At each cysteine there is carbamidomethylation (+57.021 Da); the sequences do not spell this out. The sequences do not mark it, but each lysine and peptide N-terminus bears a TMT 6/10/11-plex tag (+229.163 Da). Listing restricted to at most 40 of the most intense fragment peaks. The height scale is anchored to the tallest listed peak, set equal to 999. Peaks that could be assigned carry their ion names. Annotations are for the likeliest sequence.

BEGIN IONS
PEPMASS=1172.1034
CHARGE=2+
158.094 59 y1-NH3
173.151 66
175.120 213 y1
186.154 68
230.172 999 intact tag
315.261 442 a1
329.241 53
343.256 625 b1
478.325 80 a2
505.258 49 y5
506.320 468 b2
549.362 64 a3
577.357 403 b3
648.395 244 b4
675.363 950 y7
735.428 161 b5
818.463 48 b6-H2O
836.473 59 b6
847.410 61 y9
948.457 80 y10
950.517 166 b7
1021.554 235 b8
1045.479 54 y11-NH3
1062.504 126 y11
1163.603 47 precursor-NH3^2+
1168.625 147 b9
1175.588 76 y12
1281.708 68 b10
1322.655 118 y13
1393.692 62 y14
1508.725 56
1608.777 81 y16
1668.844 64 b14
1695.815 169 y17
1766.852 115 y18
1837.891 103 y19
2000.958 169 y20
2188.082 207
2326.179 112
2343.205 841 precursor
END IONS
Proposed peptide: IYAASTNAFINTGDGLGMAAR, probability 99%
Modified residues: only the fixed ones; Precursor error: +1.3 ppm; Explained intensity: 93%; Bonds covered: 15 of 20; From protein: Succinate dehydrogenase flavoprotein subunit (sdhA, Q0K8F9); Species: Cupriavidus necator; Measured neutral mass: 2342.192 Da

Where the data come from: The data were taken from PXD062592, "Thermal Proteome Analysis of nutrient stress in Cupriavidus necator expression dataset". Sample organism: Cupriavidus necator H16. Proteolysis: trypsin. The experiment used Q Exactive as its mass spectrometer. Peaks come from MaxQuant's processed lists, in which most multiply charged fragments are given as 1+.